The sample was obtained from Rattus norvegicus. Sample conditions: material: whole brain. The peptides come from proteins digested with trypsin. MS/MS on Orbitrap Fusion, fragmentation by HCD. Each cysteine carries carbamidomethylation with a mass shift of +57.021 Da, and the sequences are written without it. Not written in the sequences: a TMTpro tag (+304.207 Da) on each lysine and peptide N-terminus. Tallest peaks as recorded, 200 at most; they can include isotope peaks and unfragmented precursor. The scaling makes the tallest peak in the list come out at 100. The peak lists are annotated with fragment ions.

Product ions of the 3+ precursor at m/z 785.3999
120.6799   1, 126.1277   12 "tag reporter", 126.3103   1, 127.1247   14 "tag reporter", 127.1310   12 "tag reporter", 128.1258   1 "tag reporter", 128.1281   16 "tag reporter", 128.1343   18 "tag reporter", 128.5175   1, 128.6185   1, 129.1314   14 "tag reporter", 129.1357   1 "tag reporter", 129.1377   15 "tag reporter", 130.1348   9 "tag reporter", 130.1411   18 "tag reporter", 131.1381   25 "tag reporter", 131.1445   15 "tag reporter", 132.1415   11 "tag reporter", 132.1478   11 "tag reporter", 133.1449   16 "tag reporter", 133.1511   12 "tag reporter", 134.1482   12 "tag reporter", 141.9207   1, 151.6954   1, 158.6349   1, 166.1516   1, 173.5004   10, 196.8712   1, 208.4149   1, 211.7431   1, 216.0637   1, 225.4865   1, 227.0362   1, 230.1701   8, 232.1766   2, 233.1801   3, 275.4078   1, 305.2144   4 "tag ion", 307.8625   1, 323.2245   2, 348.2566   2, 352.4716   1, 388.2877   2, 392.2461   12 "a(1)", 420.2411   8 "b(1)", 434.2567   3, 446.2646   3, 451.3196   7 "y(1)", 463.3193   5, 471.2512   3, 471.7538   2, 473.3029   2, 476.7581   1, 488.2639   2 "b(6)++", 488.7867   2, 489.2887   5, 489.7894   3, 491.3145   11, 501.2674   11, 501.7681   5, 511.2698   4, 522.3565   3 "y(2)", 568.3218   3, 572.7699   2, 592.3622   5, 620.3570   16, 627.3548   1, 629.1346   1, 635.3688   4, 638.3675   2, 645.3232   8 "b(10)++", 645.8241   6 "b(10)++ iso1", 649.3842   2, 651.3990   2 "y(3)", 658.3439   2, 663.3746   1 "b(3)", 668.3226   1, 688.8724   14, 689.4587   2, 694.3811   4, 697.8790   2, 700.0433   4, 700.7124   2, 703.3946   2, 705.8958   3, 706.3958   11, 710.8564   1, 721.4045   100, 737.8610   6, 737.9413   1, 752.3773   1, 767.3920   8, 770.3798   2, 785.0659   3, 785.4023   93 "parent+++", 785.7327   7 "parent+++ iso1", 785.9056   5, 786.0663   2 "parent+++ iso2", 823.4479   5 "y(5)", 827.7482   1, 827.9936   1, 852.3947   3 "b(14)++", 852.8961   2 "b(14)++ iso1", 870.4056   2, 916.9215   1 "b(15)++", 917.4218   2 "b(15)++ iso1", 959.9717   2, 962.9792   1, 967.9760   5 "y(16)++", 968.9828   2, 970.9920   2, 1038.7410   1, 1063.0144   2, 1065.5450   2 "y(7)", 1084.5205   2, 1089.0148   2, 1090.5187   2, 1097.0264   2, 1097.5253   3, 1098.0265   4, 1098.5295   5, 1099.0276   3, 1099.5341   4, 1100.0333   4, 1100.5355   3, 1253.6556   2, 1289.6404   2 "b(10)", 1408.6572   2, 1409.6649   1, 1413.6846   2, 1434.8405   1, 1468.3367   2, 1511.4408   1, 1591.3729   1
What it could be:
1. DSRPSQAAGDNQGDEAK (0.99)
PTMs: only the fixed ones
Molecular formula: C83[13C]14H158N26[15N]4O37
Calculated mass: 2353.1755 Da
Precursor mass error: +1.0 ppm